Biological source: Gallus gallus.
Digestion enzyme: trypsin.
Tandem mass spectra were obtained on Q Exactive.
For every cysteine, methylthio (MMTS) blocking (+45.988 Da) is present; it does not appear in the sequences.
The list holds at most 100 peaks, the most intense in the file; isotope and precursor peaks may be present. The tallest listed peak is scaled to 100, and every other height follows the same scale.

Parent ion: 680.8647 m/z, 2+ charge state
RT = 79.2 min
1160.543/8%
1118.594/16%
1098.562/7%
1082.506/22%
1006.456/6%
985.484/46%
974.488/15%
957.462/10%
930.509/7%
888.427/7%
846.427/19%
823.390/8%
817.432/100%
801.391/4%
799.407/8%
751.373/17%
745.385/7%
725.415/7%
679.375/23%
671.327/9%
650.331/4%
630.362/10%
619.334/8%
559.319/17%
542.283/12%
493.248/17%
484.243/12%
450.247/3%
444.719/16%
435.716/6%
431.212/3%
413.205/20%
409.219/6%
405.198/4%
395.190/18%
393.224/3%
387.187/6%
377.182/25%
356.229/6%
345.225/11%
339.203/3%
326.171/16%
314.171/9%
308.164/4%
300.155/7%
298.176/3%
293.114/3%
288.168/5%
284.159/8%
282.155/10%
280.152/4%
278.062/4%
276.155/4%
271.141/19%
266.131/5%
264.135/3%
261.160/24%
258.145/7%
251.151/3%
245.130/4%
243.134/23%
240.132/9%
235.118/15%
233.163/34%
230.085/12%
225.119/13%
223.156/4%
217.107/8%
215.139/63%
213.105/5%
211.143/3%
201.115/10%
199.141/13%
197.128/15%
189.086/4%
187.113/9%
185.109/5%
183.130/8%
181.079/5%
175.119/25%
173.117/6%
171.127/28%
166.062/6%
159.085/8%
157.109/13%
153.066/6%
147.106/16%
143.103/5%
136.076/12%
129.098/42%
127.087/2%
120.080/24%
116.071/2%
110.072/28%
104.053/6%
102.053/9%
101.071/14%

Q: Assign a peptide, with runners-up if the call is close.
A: EITSIPTTLEEK
Probability: 99%

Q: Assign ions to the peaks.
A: 276.155 y2 +EK | 405.198 y3 +E | 619.334 y5 +TL | 817.432 y7 +PT | 409.219 y7²⁺ | 930.509 y8 +I | 1118.594 y10 +TS | 243.134 b2 +EI | 431.212 b4 +TS | 258.145 y2-H2O | 387.187 y3-H2O | 326.171 b3-H2O | 413.205 b4-H2O | 102.053 a1 | 215.139 a2 | 298.176 internal-SIP | 300.155 internal-PTT | 542.283 internal-PTTLE | 671.327 internal-PTTLEE

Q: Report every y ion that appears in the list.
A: y2, y3, y5, y7, y8 and y10.

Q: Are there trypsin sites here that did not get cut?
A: Count: 0.

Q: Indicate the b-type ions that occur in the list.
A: b2 and b4.

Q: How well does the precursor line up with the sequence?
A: Error in ppm: +1.1 (calculated m/z 680.8639).